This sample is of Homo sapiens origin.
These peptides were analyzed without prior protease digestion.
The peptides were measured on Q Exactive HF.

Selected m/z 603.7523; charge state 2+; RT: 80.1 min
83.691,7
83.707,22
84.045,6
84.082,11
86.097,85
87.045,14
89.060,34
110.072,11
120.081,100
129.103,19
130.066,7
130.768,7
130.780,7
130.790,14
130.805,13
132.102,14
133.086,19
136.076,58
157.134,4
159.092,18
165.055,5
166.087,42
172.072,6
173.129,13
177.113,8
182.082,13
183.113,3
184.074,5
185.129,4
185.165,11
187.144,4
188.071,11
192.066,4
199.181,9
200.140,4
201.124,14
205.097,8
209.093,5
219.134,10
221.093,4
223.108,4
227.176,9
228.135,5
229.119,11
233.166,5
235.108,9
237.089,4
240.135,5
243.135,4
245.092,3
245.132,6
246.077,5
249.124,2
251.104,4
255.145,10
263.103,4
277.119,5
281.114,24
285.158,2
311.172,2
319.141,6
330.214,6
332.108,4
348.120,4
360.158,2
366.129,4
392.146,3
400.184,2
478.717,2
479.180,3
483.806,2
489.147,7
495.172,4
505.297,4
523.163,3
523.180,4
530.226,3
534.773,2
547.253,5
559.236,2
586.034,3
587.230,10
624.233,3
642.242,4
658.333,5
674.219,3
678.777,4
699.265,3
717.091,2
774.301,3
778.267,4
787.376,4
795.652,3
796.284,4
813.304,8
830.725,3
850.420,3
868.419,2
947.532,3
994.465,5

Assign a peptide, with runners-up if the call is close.
YSDEFGNLDF
Assignment confidence: 99%
Also possible: none

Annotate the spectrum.
166.087 → y1
281.114 → y2
251.104 → b2
366.129 → b3
495.172 → b4
642.242 → b5
699.265 → b6
813.304 → b7
263.103 → y2-H2O
547.253 → y5-H2O
348.120 → b3-H2O
624.233 → b5-H2O
796.284 → b7-NH3
223.108 → a2
285.158 → GNL internal
319.141 → FGN internal
332.108 → SDE internal
392.146 → DEF internal
400.184 → GNLD internal
479.180 → SDEF internal
84.045 → imm E-H2O
86.097 → imm L/I
120.081 → imm F
136.076 → imm Y